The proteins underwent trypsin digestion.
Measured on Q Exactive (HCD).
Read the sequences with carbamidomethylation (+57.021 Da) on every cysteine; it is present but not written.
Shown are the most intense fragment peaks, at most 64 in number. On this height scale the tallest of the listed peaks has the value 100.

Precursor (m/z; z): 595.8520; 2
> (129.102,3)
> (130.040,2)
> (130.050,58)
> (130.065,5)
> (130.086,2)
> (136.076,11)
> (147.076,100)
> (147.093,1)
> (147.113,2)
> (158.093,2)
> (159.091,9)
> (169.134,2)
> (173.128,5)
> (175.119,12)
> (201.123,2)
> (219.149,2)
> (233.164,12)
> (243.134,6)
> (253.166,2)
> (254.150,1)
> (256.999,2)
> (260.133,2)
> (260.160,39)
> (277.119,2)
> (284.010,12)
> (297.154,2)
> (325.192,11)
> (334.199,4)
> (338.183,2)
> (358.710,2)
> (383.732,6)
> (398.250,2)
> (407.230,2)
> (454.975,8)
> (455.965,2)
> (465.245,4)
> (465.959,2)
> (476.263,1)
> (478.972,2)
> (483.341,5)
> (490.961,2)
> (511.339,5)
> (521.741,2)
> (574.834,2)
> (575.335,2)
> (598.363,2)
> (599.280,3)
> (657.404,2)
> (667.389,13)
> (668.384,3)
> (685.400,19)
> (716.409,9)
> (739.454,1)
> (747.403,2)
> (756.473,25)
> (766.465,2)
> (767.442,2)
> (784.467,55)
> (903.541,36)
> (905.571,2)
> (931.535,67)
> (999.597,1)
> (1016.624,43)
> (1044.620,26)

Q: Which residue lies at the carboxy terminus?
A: Glutamine [Q].

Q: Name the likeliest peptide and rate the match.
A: {"RALGISSVFLQ": "near certain"}

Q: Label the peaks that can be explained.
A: y1+ = 147.076 | b9+ = 931.535 | y1-NH3+ = 130.050 | b8+ = 784.467 | a10+ = 1016.624 | y2+ = 260.160 | a9+ = 903.541 | b10+ = 1044.620 | a8+ = 756.473 | b7+ = 685.400 | b7-H2O+ = 667.389 | y2-NH3+ = 243.134 | b8-H2O++ = 383.732 | b5+ = 511.339 | int. IS-CO = 173.128 | a5+ = 483.341 | b7-H2O++ = 334.199 | y3+ = 407.230 | a7+ = 657.404 | int. IS = 201.123 | b6+ = 598.363 | b4+ = 398.250 | b8-NH3+ = 767.442